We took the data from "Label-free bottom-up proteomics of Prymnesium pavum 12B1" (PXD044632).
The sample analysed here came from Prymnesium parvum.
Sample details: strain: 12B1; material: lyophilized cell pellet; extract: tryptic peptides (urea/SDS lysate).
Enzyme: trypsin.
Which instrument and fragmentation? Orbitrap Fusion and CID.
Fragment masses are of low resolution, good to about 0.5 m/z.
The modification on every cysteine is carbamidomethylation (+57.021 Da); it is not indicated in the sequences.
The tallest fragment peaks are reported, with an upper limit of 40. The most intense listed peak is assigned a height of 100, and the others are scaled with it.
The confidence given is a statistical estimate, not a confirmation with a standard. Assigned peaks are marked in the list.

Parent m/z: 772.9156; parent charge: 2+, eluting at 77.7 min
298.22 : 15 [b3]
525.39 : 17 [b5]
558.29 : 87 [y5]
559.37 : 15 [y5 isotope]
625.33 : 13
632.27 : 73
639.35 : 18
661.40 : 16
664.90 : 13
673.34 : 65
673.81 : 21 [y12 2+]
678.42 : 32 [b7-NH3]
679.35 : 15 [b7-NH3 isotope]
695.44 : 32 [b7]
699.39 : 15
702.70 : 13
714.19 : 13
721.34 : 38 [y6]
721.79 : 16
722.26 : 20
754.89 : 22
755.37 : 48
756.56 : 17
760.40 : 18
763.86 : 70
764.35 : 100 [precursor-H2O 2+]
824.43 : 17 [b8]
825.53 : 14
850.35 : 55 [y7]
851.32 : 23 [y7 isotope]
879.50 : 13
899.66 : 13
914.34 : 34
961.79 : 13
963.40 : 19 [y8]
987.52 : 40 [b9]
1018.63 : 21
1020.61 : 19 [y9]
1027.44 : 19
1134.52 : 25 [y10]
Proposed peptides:
1) VVVINGIEYPENAK (prob. 0.99)
Mods: none | Calculated mass: 1543.8246 Da | Bonds covered: 8 of 13 | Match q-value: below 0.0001 | Protein match: Amine oxidase (AB1Y20_006570, A0AB34J111) | Protein positions: 398-411 | Taxon: Prymnesium parvum